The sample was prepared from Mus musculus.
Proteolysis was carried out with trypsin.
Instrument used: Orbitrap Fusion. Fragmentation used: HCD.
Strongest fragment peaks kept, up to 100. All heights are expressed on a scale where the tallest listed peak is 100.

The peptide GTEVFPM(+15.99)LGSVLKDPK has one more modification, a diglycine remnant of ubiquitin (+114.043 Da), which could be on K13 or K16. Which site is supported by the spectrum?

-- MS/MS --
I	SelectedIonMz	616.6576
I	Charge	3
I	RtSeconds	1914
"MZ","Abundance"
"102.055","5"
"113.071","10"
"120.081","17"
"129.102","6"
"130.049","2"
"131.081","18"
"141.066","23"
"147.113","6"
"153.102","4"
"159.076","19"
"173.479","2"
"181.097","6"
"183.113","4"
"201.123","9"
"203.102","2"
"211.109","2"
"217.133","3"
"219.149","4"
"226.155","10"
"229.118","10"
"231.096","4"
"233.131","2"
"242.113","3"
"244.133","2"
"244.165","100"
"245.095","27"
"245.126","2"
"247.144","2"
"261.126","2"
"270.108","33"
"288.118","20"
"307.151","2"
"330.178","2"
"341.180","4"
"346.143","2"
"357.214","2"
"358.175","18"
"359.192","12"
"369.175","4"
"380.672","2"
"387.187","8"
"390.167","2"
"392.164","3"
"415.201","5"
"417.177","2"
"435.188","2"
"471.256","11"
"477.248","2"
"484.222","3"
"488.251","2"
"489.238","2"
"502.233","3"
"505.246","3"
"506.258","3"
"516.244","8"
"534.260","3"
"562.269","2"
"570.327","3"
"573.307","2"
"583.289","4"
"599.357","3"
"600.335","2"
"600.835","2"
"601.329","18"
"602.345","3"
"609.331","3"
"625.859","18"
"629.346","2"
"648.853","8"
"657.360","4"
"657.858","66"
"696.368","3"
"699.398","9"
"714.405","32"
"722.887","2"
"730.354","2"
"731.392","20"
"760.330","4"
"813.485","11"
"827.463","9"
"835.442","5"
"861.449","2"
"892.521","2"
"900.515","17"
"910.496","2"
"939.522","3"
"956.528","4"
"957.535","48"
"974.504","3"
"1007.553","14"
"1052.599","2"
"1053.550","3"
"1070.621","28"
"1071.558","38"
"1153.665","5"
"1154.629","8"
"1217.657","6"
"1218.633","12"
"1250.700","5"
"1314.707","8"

Modified at K13: GTEVFPM(+15.99)LGSVLK(+114.04)DPK. A modification at K13 accounts for y1 at 147.113, y2 at 244.165 and y3 at 359.192, whereas one at K16 does not.

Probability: 99%
Peak annotations: 102.055: immonium E; 120.081: immonium F; 129.102: y1-H2O; 131.081: a2; 141.066: b2-H2O; 147.113: y1; 159.076: b2; 201.123: int EV-CO; 203.102: int TE-CO; 211.109: int EV-H2O; 217.133: int FP-CO; 219.149: int VF-CO; 226.155: y2-H2O; 229.118: int EV; 231.096: int TE; 233.131: int M(+15.99)L-CO; 244.165: y2; 245.095: int PM(+15.99); 245.126: int FP; 247.144: int VF; 261.126: int M(+15.99)L; 270.108: b3-H2O; 288.118: b3; 341.180: y3-H2O; 357.214: int LGSV; 359.192: y3; 369.175: b4-H2O; 387.187: b4; 392.164: int FPM(+15.99); 415.201: int PM(+15.99)LG; 471.256: int LK(+114.04)D; 502.233: int PM(+15.99)LGS; 505.246: int FPM(+15.99)L; 506.258: a5; 516.244: b5-H2O; 534.260: b5; 570.327: int VLK(+114.04)D; 601.329: y4; 609.331: y10++; 625.859: y11-CH4SO++; 648.853: y11-H2O++; 657.858: y11++; 731.392: y12++; 760.330: b7-H2O; 813.485: y6; 900.515: y7; 939.522: y8-H2O; 957.535: y8; 1052.599: y9-H2O; 1070.621: y9; 1217.657: y10; 1314.707: y11